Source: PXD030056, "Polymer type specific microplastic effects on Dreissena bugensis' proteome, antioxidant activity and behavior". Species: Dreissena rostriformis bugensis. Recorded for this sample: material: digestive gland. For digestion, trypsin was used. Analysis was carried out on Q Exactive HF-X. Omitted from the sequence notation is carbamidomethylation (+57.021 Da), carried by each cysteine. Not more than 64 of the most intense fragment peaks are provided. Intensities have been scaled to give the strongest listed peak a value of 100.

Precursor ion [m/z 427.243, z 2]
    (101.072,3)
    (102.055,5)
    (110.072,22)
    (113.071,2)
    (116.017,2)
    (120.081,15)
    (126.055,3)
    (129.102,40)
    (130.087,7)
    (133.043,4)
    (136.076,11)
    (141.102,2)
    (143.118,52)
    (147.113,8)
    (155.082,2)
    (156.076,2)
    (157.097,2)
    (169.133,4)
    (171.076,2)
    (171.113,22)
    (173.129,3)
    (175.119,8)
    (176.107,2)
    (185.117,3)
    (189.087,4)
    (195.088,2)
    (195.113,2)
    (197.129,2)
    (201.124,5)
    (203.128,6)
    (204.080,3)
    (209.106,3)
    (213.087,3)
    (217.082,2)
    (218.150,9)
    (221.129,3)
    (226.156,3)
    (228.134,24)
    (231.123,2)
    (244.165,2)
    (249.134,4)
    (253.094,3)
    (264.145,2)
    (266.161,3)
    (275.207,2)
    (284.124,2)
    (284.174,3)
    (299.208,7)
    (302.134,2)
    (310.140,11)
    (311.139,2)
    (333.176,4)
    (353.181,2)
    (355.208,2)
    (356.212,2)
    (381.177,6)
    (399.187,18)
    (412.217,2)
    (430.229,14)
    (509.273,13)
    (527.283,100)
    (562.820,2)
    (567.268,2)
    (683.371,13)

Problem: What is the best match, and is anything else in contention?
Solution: AVGVPPDAK (0.99)

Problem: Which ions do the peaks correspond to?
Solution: y5 at 527.283; a2 at 143.118; y1-H2O at 129.102; b3 at 228.134; b2 at 171.113; y4 at 430.229; y5-H2O at 509.273; y7 at 683.371; internal-PPD at 310.140; y2 at 218.150; y1 at 147.113; y1-NH3 at 130.087; internal-PPDA at 381.177; y2-NH3 at 201.124; internal-VP-CO at 169.133; y3 at 333.176; internal-PD at 213.087; y5 2+ at 264.145; internal-VP at 197.129; internal-PDA at 284.124; y4-H2O at 412.217; internal-VG at 157.097; internal-PP at 195.113

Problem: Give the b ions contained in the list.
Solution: b2 and b3.

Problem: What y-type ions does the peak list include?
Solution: y1, y2, y3, y4, y5 and y7.

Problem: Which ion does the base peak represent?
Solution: Peak m/z 527.283 -> y5: the last 5 residues (PPDAK), charge 1+.